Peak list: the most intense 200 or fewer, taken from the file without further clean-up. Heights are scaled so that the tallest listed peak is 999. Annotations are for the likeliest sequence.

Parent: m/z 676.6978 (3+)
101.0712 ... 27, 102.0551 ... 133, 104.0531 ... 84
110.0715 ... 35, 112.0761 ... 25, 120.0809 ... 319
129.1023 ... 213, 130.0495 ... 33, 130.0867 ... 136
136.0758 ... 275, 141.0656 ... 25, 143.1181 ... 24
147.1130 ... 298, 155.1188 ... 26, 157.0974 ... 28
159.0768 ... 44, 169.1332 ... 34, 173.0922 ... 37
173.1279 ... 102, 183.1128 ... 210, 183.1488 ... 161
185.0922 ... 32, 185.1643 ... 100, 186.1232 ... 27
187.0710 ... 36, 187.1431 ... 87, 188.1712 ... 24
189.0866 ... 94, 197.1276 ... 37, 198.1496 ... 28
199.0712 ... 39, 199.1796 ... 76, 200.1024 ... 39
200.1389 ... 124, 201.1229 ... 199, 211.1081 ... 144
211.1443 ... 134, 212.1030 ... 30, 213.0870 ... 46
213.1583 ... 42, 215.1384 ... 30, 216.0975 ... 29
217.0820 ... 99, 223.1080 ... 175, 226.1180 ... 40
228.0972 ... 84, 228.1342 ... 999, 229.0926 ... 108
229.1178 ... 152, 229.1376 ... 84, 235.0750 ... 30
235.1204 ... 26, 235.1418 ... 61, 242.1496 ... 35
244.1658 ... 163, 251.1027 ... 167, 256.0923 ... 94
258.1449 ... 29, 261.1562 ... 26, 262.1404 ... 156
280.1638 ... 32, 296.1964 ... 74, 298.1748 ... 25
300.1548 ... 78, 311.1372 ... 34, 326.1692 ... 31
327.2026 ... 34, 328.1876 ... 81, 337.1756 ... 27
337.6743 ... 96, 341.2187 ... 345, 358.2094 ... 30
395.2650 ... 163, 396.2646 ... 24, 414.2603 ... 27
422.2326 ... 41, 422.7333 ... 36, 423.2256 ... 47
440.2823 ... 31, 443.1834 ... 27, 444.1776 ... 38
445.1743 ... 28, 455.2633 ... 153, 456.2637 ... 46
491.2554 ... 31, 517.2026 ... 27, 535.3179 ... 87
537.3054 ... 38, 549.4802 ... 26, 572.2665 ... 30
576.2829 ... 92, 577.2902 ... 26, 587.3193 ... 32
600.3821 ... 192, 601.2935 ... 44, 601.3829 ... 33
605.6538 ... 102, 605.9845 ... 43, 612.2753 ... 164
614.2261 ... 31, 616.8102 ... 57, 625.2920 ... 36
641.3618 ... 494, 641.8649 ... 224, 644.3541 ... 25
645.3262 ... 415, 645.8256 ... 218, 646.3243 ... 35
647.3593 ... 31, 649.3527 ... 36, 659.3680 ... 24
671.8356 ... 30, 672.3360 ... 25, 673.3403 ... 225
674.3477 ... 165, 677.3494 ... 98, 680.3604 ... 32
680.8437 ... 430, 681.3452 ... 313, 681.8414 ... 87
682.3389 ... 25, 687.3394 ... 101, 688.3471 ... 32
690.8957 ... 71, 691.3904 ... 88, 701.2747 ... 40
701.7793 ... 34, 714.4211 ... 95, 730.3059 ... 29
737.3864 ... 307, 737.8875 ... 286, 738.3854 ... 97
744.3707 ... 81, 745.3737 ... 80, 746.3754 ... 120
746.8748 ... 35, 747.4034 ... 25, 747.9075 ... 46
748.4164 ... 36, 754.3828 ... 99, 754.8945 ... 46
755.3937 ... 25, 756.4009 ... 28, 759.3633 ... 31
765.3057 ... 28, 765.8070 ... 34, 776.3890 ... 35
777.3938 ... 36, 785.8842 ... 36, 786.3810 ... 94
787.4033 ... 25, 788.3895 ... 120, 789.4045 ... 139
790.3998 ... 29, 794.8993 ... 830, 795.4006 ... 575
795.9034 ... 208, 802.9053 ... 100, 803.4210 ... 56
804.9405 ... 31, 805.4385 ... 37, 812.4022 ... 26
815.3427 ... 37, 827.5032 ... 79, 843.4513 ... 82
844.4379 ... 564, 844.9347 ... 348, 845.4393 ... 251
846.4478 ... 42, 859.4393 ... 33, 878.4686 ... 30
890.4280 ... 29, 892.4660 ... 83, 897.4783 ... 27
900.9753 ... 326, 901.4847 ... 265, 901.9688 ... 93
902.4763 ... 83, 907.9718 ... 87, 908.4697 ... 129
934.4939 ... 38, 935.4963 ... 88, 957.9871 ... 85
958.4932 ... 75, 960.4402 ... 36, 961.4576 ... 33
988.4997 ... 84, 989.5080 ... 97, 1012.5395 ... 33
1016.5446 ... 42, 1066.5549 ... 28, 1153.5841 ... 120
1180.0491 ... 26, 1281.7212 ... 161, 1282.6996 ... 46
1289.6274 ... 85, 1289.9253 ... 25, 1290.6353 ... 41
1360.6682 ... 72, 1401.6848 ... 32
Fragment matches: 102.06 = imm E, 129.10 = y1-H2O, 130.09 = y1-NH3, 147.11 = y1, 185.16 = int. LV-CO, 189.09 = int. SE-CO, 199.07 = int. SE-H2O, 200.14 = a2, 201.12 = int. DL-CO, 211.11 = b2-NH3, 213.16 = int. LV, 216.10 = int. AGS, 217.08 = int. SE, 228.13 = b2, 229.12 = int. DL, 229.14 = b2 isotope, 242.15 = int. LAG, 262.14 = y2, 300.15 = int. DLA, 327.20 = int. NLV, 328.19 = int. LVD, 341.22 = b3, 440.28 = b4, 537.31 = b5-H2O, 616.81 = y12++, 645.33 = y13++, 645.83 = y13++ isotope, 646.32 = y13++ 2nd isotope, 671.84 = y14-H2O++, 672.34 = y14-H2O++ isotope, 680.84 = y14++, 681.35 = y14++ isotope, 681.84 = y14++ 2nd isotope, 682.34 = y14++ 3rd isotope, 737.39 = y15++, 737.89 = y15++ isotope, 738.39 = y15++ 2nd isotope, 785.88 = y16-H2O++, 786.38 = y16-NH3++, 794.90 = y16++, 795.40 = y16++ isotope, 795.90 = y16++ 2nd isotope, 844.44 = y17++, 844.93 = y17++ isotope, 845.44 = y17++ 2nd isotope, 892.47 = y18-NH3++, 900.98 = y18++, 901.48 = y18++ isotope, 957.99 = y19++, 958.49 = y19++ isotope, 1012.54 = b10, 1016.54 = y10, 1289.63 = y13, 1290.64 = y13 isotope, 1360.67 = y14
Top hit: LNLVDLAGSENIGRSGAVDK (prob. 99%)
Chemical formula: C85H146N26O31; Monoisotopic mass: 2027.0647 Da; Precursor error: +3.4 ppm; Share of listed intensity explained: 50%; Bonds covered: 11 of 19; Source protein: Kinesin-like protein KIF11 (KIF11, P52732); Precursor neutral mass: 2027.072 Da; Order not fixed by the main ion series: S9-E10, N11-V18

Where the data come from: Species: Homo sapiens. Recorded for this sample: material: colorectal tissue, microdissected cells (FFPE); clinical group: cancer. Protease: trypsin. Ions fragmented via HCD.